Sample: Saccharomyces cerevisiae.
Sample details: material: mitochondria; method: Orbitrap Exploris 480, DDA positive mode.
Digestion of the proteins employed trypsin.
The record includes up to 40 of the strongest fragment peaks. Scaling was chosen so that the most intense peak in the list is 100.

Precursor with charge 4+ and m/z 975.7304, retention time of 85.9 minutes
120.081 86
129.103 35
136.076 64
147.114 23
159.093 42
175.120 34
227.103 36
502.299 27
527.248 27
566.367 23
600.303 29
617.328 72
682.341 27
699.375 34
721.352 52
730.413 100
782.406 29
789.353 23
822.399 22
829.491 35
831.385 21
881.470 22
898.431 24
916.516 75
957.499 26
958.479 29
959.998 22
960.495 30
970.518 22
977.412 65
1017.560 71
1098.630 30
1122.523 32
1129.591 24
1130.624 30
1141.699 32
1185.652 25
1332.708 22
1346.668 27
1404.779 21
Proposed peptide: TGNVDLVTVAMNMYTQGVSPNLDFSDLTSVLDVVER - probable
Modified residues: none
Chemical formula: C168H271N43O59S2
Explained intensity: 56%
Bonds covered: 13 of 35
Protein match: 2-isopropylmalate synthase (LEU4, P06208)
Protein positions: 309-344
Protein's organism: Saccharomyces cerevisiae
Residues the ladder does not order: T1-L6, T8-A10, M11-M13, Y14-S19, P20-F24, S25-L27, V33-E35
Interpreted peaks: 120.081: imm(F) | 136.076: imm(Y) | 175.120: y1 | 502.299: y4 | 600.303: b6 | 617.328: y5 | 682.341: b7-NH3 | 699.375: b7 | 730.413: y6 | 782.406: b8-H2O | 829.491: y7 | 881.470: b9-H2O | 916.516: y8 | 959.998: y17²⁺ | 960.495: y17²⁺+i | 970.518: b10 | 1017.560: y9 | 1332.708: y12 | 1346.668: b13